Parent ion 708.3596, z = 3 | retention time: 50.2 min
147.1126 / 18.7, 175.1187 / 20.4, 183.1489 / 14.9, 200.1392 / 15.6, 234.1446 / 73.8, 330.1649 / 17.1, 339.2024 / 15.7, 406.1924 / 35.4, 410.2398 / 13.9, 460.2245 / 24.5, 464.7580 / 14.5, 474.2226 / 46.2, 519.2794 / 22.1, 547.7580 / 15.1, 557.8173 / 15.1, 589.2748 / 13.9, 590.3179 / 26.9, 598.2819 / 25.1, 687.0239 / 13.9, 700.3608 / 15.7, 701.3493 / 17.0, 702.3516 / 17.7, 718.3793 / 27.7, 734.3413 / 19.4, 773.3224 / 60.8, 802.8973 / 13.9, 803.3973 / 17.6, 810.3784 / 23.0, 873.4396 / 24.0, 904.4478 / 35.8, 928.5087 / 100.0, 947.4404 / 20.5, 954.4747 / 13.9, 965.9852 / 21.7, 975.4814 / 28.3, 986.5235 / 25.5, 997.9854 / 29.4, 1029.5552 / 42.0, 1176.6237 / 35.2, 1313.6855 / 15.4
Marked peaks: 147.1126 [y1 +K]; 234.1446 [y2 +S]; 406.1924 [y4 +GD]; 519.2794 [y5 +I]; 590.3179 [y6 +A]; 718.3793 [y7 +Q]; 928.5087 [y9 +PI]; 464.7580 [y9²⁺]; 1029.5552 [y10 +T]; 1176.6237 [y11 +F]; 1313.6855 [y12 +H]; 954.4747 [y17²⁺]; 997.9854 [y18²⁺ +S]; 810.3784 [b7]; 947.4404 [b8 +H]; 474.2226 [b8²⁺]; 547.7580 [b9²⁺ +F]; 598.2819 [b10²⁺ +T]; 802.8973 [b14²⁺]; 700.3608 [y7-H2O]; 701.3493 [y7-NH3]; 965.9852 [y18-CH4SO²⁺]; 589.2748 [b10-H2O²⁺]; 687.0239 [parent-CH4SO³⁺]; 702.3516 [parent-H2O³⁺]; 339.2024 [internal PIQ]; 410.2398 [internal PIQA]; 803.3973 [b14²⁺ 13C]
Top candidate: KSGYNM(+15.99)IHFTPIQAIGDSK [confident, 99%]
Modified residues: oxidation on M6 | Cleavages seen: 12 of 18 | Precursor neutral mass: 2122.057 Da | Residues whose order the peaks leave open: G3-I7, P11-I12, G16-D17

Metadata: Source organism: Nasonia vitripennis. Protease: trypsin. Mass spectrometer used: Q Exactive HF.